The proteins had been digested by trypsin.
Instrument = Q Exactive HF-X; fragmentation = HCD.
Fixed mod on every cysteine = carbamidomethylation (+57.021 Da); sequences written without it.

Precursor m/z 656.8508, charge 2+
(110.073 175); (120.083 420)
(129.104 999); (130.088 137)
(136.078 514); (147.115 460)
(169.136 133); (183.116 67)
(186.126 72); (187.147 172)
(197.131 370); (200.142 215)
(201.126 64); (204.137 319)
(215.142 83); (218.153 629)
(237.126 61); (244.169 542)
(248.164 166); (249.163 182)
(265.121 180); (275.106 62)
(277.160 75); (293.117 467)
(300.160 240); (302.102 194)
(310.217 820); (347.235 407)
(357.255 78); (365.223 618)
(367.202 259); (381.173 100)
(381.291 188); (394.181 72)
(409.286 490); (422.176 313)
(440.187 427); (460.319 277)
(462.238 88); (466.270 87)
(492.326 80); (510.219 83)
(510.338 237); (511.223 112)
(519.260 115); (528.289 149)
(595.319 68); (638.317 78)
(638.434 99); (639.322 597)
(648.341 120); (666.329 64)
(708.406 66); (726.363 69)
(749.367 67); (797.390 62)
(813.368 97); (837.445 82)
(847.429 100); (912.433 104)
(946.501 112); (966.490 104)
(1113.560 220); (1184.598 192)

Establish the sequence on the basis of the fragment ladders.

Precursor m/z 656.8508, charge 2+, neutral mass 1311.687 Da.

In the y series, reading runs from the C-terminus and begins at water plus a proton (19.018):
y1 147.115: +128.097 = K
y2 204.137: +57.022 = G
y3 367.202: +163.065 = Y
y4 466.270: +99.068 = V
y5 595.319: +129.049 = E
y6 708.406: +113.087 = L/I
y7 837.445: +129.039 = E
y8 966.490: +129.045 = E
y9 1113.560: +147.070 = F
y10 1184.598: +71.038 = A
Whole peptide (MH+) minus the last y ion: 128.10 = K

b series, read from the N-terminus, beginning at a proton (1.007):
b2 200.142: +199.135 = perhaps A + K (order unknown)
b ion 847.429: +647.287 = residues not identified by this step
b ion 946.501: +99.072 = V
From the final b ion to the full peptide (MH+, water subtracted): 348.18 = residues not identified by this step

We match the spectrum to KAFEEIEVYGK, calculated mass 1311.671 Da. Telling L from I takes more than these masses.

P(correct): 99%
Ions assigned: 147.115: y1 +K, 204.137: y2 +G, 367.202: y3 +Y, 466.270: y4 +V, 595.319: y5 +E, 708.406: y6 +I, 837.445: y7 +E, 966.490: y8 +E, 1113.560: y9 +F, 1184.598: y10 +A, 200.142: b2 +KA, 847.429: b7, 946.501: b8 +V, 129.104: y1-H2O, 130.088: y1-NH3, 186.126: y2-H2O, 183.116: b2-NH3, 648.341: parent-NH3^2, 120.083: imm F, 136.078: imm Y
Probable co-eluting peptide: DGEVVM(ox)FENTR (2+), giving 302.102: b3, 519.260: y4, 666.329: y5, 813.368: y6, 912.433: y7